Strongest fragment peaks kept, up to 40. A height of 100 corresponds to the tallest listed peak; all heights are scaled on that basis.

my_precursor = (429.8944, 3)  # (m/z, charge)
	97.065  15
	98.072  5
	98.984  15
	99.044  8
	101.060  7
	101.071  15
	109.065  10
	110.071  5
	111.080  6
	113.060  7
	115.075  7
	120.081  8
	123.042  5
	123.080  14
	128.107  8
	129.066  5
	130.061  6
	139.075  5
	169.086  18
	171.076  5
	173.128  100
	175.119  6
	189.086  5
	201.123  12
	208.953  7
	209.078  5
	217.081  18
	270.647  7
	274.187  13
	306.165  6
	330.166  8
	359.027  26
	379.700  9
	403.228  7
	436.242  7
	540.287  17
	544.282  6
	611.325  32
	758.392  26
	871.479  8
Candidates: {"SITDLFAHEVR": "99%"}
Elemental formula: C57H90N16O18; Bond coverage: 8 of 10; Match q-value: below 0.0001; Species: Chlamydomonas reinhardtii; Order taken from the database: S1-I2, T3-D4
Peak identities: 175.12 -> y1; 274.19 -> y2; 403.23 -> y3; 540.29 -> y4; 270.65 -> y4++; 611.33 -> y5; 306.17 -> y5++; 758.39 -> y6; 379.70 -> y6++; 871.48 -> y7; 436.24 -> y7++; 544.28 -> y9++; 201.12 -> b2; 173.13 -> a2; 189.09 -> TD-CO internal; 217.08 -> TD internal; 330.17 -> ITD internal; 110.07 -> H immonium; 120.08 -> F immonium

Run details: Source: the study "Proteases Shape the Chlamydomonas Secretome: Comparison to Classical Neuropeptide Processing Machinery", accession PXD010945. Origin (species): Chlamydomonas reinhardtii. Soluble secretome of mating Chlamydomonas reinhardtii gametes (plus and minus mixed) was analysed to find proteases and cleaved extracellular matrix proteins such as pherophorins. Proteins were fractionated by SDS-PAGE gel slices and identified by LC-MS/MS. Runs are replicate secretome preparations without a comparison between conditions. Recorded for this sample: material: soluble secretome of mating gametes; extract: SDS-PAGE gel slice, tryptic digest. The protein sample was treated with trypsin for digestion. Recorded on Orbitrap Fusion.